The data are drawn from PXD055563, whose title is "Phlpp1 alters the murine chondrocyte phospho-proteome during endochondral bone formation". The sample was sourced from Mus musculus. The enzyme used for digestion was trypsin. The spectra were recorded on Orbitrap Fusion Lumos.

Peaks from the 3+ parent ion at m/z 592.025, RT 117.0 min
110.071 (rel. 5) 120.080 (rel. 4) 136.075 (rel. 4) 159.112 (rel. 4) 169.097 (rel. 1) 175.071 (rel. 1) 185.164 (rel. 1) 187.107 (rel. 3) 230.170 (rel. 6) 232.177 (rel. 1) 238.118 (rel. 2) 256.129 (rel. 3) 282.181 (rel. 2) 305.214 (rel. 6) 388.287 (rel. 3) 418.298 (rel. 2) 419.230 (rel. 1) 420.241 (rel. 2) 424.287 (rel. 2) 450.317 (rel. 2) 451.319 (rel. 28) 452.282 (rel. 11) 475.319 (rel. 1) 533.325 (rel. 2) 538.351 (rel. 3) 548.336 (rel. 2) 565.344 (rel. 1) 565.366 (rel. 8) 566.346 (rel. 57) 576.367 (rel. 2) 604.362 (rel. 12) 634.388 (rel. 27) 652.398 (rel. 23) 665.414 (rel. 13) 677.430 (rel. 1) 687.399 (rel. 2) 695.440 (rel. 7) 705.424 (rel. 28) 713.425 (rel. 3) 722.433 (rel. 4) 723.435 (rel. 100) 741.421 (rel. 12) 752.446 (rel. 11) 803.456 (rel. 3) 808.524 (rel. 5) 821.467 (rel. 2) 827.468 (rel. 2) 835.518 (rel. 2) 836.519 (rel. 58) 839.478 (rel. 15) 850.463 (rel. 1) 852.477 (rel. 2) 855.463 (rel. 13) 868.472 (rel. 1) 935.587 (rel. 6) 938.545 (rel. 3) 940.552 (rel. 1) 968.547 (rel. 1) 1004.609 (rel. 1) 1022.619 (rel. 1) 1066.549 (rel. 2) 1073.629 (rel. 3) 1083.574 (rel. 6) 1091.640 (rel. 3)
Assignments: y1 +K[+304.2071] = 451.319, y2 +D = 566.346, y3 +V = 665.414, y4 +S = 752.446, y5 +S = 839.478, y5^2 = 420.241, y6 +V = 938.545, b1 +[+304.2071]-F = 452.282, b2 +L = 565.366, b3 +S = 652.398, b4 +A = 723.435, b5 +I = 836.519, b6 +V = 935.587, b7 +S = 1022.619, y2-H2O = 548.336, y5-H2O = 821.467, b3-H2O = 634.388, b4-H2O = 705.424, b7-H2O = 1004.609, b8-H2O = 1091.640, a1 = 424.287, a4 = 695.440, a5 = 808.524, internal VS-CO = 159.112, internal VS-H2O = 169.097, internal SS = 175.071, internal VS = 187.107, imm(F) = 120.080, tag ion = 305.214
ID: [+304.2071]-FLSAIVSSVDK[+304.2071]
Confidence in the match: near certain
Modifications: a TMTpro tag on the N-terminus and a TMTpro tag on K11 | Molecular formula: C69[13C]14H138N14[15N]4O23 | Calculated monoisotopic mass: 1773.0533 Da | From protein: Ras GTPase-activating-like protein IQGAP1 (Iqgap1, Q9JKF1) | Protein positions: 1145-1155 | Stretches of unproven order: none